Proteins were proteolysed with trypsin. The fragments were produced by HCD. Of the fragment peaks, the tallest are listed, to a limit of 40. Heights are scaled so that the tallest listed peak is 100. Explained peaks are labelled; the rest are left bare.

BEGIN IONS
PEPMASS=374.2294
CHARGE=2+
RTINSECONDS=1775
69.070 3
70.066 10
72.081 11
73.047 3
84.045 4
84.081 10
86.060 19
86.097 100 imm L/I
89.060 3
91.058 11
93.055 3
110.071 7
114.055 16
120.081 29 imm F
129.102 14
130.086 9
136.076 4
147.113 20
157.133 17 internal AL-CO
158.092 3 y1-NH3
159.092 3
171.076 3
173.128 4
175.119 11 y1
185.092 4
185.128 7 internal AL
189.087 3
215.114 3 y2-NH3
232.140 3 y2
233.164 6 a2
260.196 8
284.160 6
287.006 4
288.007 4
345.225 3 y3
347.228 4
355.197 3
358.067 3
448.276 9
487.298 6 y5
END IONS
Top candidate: LFAALGR (0.45)
Neutral mass: 746.444 Da